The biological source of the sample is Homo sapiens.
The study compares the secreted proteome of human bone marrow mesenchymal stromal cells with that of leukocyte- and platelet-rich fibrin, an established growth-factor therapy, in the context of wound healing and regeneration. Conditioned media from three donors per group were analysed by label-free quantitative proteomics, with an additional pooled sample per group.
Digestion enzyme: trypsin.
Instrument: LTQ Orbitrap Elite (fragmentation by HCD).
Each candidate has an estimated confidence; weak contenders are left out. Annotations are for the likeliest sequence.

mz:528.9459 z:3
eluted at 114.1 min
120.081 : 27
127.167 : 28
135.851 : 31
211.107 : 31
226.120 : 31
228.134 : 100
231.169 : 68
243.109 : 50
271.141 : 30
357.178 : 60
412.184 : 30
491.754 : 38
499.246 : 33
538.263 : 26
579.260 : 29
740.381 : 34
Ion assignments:
231.17: y2
228.13: b2
357.18: b3
499.25: b5
740.38: b8
211.11: b2-17
243.11: internal-NQ
271.14: internal-QAA
First choice: LNEAAAGLNQAATELV 90%
Modifications: none | Molecular formula: C67H113N19O25 | Precursor mass error: +0.2 ppm | Explained intensity: 63% | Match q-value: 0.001 | Observed mass: 1583.816 Da | Peptide ends: one end was not made by the enzyme | Residues the ladder does not order: L1-N2, A6-L8, N9-E14, L15-V16